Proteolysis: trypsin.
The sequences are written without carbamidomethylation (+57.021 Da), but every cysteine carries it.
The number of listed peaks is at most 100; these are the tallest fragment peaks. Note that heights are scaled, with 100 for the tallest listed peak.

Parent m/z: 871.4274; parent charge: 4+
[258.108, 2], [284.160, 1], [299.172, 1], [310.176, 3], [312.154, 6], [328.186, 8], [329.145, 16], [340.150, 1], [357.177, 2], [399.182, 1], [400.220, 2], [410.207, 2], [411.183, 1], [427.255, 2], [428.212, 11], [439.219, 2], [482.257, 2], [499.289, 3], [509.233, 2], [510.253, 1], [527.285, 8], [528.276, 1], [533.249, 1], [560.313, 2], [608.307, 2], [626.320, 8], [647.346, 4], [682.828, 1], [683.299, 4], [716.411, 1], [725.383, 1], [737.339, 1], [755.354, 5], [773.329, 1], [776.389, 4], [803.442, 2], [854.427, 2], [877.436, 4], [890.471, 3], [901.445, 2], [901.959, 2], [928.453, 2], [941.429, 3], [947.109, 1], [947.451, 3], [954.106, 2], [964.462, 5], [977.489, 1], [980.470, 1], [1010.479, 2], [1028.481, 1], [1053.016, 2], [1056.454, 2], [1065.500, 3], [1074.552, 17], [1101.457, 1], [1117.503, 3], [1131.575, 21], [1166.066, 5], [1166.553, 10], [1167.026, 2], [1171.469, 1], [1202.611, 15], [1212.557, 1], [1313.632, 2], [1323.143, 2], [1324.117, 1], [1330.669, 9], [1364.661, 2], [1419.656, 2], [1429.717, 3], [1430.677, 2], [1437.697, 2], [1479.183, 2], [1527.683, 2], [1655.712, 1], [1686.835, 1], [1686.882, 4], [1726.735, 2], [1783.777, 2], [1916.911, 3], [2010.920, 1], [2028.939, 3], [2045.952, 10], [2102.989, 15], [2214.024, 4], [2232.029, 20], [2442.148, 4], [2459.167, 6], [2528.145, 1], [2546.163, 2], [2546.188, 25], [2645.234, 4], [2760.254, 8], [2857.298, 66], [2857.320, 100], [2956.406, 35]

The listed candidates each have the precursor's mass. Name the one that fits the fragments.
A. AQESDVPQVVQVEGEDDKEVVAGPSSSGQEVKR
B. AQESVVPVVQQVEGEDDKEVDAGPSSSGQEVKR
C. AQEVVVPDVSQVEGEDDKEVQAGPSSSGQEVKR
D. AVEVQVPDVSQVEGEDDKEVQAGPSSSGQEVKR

C. Matches among the b and y ions: 8 for A, 8 for B, 27 for C and 25 for D.

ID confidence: confident, 99%
Matched peaks:
258.108,QE internal
299.172,VQA internal
310.176,EVV-H2O internal
312.154,VPD internal
328.186,EVV internal
329.145,b3
357.177,QEV internal
400.220,a4
410.207,b4-H2O
411.183,b4-NH3
427.255,EVVV internal
428.212,b4
499.289,a5
510.253,b5-NH3
527.285,b5
716.411,y6
803.442,y7
890.471,y8
901.445,y17 2+
977.489,y9
1074.552,y10
1131.575,y11
1166.066,y22 2+
1202.611,y12
1313.632,y13-NH3
1323.143,y25 2+
1330.669,y13
1429.717,y14
1437.697,b14
1686.882,y16
1916.911,y18
2028.939,y19-NH3
2045.952,y19
2102.989,y20
2214.024,y21-H2O
2232.029,y21
2442.148,y23-NH3
2459.167,y23
2528.145,y24-H2O
2546.188,y24
2645.234,y25
2760.254,y26
2857.320,y27
2956.406,y28